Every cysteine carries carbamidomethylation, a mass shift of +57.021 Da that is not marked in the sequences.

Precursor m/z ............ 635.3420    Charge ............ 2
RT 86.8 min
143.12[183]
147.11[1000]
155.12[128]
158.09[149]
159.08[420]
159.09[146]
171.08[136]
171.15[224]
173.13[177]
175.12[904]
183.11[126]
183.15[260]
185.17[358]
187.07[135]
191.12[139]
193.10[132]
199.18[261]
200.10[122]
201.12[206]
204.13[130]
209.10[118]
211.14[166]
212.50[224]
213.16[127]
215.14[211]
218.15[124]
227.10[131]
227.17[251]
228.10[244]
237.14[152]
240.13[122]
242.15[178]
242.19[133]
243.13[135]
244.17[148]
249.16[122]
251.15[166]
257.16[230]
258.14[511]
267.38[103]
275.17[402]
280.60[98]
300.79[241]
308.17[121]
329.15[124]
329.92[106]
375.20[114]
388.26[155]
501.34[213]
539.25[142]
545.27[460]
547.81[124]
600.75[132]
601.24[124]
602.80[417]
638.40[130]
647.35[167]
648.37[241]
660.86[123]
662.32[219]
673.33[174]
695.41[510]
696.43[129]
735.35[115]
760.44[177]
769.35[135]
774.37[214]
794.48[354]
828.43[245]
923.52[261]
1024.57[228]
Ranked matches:
- TGSTEVGHLIQK - confident, 99%
Chemical formula: C54H92N16O19 | Mass error: -2.4 ppm | Intensity explained: 33% | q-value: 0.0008 | Protein: Aldehyde dehydrogenase X, mitochondrial (Aldh1b1, Q66HF8) | Protein positions: 263-274 | Measured neutral mass: 1268.669 Da
Peak identities: 147.11 = y1, 159.08 = b2, 228.10 = b3-H2O, 257.16 = y2-H2O, 258.14 = y2-NH3, 275.17 = y2, 308.17 = int(GHL), 329.15 = b4-H2O, 388.26 = y3, 501.34 = y4, 638.40 = y5, 695.41 = y6, 769.35 = b8, 794.48 = y7, 923.52 = y8, 1024.57 = y9

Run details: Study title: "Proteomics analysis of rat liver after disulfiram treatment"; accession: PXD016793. organism=Rattus norvegicus. The sample: strain: Sprague-Dawley; material: liver; treatment: disulfiram; dose: 100 mg/kg body weight; medium: standard diet; time: 12 weeks. Protease: trypsin. Spectra from Q Exactive, fragmentation method HCD.